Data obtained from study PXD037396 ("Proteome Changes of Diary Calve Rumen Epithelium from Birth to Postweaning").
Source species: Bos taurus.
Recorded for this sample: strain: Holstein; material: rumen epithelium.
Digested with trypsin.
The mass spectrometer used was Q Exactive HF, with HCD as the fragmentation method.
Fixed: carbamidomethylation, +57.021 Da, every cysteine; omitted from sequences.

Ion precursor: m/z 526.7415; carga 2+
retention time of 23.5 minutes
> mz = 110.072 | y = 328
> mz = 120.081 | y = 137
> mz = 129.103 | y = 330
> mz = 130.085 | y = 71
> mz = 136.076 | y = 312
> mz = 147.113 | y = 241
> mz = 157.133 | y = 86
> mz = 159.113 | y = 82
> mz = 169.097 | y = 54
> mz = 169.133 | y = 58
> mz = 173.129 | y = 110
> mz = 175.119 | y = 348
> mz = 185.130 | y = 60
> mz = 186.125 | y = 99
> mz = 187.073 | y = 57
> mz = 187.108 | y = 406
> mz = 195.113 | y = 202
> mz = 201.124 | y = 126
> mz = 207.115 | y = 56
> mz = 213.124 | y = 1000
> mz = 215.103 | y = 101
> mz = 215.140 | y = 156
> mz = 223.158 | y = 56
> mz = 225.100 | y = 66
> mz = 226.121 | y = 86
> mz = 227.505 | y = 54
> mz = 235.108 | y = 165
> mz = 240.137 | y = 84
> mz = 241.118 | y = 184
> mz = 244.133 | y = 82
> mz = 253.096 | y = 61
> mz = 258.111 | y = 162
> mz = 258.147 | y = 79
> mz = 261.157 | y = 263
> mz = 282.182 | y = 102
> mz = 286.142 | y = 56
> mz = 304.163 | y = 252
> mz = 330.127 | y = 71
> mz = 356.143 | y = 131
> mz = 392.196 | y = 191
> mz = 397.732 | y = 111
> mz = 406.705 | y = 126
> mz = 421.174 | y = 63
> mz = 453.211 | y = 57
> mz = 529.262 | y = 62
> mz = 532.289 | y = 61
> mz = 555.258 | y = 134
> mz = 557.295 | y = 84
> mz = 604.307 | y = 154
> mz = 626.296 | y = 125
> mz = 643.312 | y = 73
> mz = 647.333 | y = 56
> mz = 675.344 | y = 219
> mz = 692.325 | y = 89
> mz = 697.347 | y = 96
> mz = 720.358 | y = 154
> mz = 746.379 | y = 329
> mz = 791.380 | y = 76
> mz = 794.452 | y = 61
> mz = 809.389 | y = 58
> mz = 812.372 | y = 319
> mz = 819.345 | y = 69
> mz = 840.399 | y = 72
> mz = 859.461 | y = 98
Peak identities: 129.103 y1-H2O, 130.085 y1-NH3, 136.076 Imm-Y, 147.113 y1, 213.124 a2, 241.118 b2, 244.133 y2-NH3, 258.111 DAA internal, 261.157 y2, 286.142 VDA internal, 356.143 b3, 392.196 y3, 421.174 DAAY internal, 555.258 y4, 626.296 y5, 697.347 y6, 812.372 y7
ID: [+26.0157]-DVDAAYMNK (confidence 0.85)
PTMs: an acetaldehyde adduct on the N-terminus
Matched intensity: 40%
Bond coverage: 7 of 8